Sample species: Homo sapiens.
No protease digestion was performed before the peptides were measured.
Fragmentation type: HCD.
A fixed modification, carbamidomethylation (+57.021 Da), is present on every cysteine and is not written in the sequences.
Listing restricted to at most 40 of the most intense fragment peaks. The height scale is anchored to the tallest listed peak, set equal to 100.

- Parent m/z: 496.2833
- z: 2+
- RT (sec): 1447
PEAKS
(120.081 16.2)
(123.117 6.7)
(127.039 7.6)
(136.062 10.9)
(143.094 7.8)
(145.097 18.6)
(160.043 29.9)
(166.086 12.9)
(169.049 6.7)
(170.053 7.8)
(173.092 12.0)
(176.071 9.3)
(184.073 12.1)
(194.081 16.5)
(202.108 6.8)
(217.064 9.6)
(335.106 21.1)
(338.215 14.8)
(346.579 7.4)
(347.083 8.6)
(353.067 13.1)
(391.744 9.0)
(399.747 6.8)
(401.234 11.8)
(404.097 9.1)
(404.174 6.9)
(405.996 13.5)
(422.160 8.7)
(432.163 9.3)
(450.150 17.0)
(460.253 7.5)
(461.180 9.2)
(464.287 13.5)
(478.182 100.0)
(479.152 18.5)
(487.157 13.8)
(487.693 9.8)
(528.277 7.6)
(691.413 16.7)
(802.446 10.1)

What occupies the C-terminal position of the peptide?
Phenylalanine [F].

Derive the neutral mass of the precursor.
990.552 Da, where the mass equals 2 times (m/z − 1.00728).

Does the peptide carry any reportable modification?
The answer is no.

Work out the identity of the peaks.
* 120.081 = imm. F
* 145.097 = a2
* 166.086 = y1
* 173.092 = b2
* 464.287 = y4
* 528.277 = b5
* 691.413 = y6
* 802.446 = y7-NH3

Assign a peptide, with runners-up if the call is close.
TAQNLGKLF (99%)

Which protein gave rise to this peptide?
Eukaryotic translation initiation factor 3 subunit H (EIF3H, O15372), residues 334 to 342.

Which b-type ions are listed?
b2 and b5.